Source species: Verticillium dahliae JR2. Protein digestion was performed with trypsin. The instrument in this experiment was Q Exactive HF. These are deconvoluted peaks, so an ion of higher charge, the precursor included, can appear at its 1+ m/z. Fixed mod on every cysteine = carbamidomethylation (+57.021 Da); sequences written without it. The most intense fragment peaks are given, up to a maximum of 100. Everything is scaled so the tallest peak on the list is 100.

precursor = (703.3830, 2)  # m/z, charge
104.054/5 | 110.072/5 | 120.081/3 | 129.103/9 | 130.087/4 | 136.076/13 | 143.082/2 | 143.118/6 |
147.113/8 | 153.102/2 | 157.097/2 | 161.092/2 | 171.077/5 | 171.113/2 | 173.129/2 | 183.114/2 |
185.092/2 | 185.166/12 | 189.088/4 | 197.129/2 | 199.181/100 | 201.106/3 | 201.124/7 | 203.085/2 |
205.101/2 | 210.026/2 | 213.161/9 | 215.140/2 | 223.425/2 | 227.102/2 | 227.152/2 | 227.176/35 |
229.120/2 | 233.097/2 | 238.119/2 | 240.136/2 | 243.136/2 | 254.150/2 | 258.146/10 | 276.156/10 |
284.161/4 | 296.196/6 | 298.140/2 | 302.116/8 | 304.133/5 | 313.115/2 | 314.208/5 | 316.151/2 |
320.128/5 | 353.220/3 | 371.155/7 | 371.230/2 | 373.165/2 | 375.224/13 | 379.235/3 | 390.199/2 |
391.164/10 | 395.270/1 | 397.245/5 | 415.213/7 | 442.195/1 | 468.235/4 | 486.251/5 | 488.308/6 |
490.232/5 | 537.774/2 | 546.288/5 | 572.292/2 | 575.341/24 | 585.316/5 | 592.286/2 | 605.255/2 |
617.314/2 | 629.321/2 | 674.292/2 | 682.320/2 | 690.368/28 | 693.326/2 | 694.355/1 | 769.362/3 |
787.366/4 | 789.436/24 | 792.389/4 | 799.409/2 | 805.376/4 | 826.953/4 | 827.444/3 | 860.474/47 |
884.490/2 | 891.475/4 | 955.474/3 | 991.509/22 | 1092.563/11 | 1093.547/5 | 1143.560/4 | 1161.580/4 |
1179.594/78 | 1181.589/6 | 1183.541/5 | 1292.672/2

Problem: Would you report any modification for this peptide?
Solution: No.

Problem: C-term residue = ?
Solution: Lysine (K)

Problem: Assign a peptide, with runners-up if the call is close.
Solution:
1. LISTMAVDSLVEK [0.99]

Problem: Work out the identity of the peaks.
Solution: 104.054 immonium M, 129.103 y1-H2O, 130.087 y1-NH3, 143.118 internal AV-CO, 147.113 y1, 161.092 internal ST-CO, 171.077 internal ST-H2O, 171.113 internal AV, 173.129 internal IS-CO, 183.114 internal IS-H2O, 185.166 internal LV-CO, 189.088 internal ST, 199.181 a2, 201.124 internal IS, 203.085 internal MA, 205.101 internal TM-CO, 213.161 internal LV, 227.176 b2, 229.120 internal VE, 233.097 internal TM, 258.146 y2-H2O, 276.156 y2, 296.196 b3-H2O, 298.140 internal DSL-H2O, 302.116 internal STM-H2O, 304.133 internal TMA, 314.208 b3, 316.151 internal DSL, 320.128 internal STM, 375.224 y3, 391.164 internal STMA, 397.245 b4-H2O, 488.308 y4, 537.774 y10-H2O++, 575.341 y5, 690.368 y6, 789.436 y7, 860.474 y8, 991.509 y9, 1092.563 y10, 1161.580 y11-H2O, 1179.594 y11, 1292.672 y12